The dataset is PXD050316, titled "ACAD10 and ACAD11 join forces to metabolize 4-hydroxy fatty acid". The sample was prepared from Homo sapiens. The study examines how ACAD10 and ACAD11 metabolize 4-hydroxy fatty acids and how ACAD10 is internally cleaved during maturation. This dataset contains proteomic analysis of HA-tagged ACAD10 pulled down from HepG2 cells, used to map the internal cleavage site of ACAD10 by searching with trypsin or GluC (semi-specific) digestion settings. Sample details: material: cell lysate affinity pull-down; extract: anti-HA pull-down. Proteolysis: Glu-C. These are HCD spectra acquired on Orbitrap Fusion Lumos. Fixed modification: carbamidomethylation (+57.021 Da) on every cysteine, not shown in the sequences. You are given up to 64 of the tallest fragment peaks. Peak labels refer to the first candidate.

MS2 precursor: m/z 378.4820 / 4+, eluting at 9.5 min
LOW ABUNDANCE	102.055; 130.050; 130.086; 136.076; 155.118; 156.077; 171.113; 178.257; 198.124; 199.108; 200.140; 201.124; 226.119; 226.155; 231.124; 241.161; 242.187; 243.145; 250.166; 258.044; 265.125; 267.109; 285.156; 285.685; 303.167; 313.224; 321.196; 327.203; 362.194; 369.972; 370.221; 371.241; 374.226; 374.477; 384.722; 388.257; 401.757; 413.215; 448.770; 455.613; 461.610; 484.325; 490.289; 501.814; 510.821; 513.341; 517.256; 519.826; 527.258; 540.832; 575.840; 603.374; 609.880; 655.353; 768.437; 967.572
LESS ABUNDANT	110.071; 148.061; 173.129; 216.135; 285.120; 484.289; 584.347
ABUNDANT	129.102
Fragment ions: 148.061 -> y1 +E; 285.120 -> y2 +H; 413.215 -> y3 +K; 527.258 -> y4 +N; 655.353 -> y5 +K; 768.437 -> y6 +L; 384.722 -> y6²⁺; 448.770 -> y7²⁺ +K; 967.572 -> y8 +A; 484.289 -> y8²⁺; 540.832 -> y9²⁺ +L; 584.347 -> y10²⁺ +S; 461.610 -> y12³⁺ +SK; 216.135 -> b2 +KS; 130.050 -> y1-H2O; 267.109 -> y2-H2O; 198.124 -> b2-H2O; 199.108 -> b2-NH3; 327.203 -> b3-NH3; 484.325 -> b9-NH3²⁺; 374.226 -> precursor-NH3⁴⁺; 285.156 -> int(SKS-H2O); 303.167 -> int(SKS); 313.224 -> int(LAK); 371.241 -> int(KNK); 102.055 -> E immonium; 110.071 -> H immonium; 374.477 -> precursor-NH3⁴⁺ M+1
Interpretation: KSKSLAKLKNKHE - 99%
Modified residues: none
Calculated monoisotopic mass: 1509.8991 Da
Intensity explained: 41%
Cleavages seen: 12 of 12
Species: Homo sapiens
Measured neutral mass: 1509.899 Da
Residues the ladder does not order: none